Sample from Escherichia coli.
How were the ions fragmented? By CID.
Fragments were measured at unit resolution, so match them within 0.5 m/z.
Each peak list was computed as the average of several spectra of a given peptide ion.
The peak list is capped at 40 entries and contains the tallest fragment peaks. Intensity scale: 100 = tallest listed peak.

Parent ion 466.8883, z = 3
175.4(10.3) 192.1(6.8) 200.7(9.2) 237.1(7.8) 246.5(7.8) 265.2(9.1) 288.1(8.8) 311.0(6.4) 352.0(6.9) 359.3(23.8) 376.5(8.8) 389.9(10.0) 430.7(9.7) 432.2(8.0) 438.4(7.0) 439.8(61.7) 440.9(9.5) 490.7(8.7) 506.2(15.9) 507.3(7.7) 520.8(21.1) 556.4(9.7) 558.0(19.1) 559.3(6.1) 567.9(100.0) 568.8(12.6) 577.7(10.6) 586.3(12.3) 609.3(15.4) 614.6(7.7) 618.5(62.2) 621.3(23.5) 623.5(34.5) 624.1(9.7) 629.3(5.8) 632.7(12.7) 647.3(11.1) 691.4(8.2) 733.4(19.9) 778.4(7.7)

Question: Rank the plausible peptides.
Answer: YTRPEMDM[Oxidation]AIR
Confidence in the match: confident

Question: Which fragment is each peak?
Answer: a2 237.1, b2 265.2, y2 288.1, y5++ 311.0, y3 359.3, b6++ 389.9, b7-H2O++ 438.4, y4 506.2, b8++ 520.8, b9++ 556.4, y9++ 567.9, y10++ 618.5, y5 621.3, b5-H2O 629.3, b5 647.3, b6 778.4

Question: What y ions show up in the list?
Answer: y2, y3, y4, y5, y9 and y10.

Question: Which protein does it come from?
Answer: Probable phosphoribulokinase (prkB, P0AEX5), residues 47 to 57.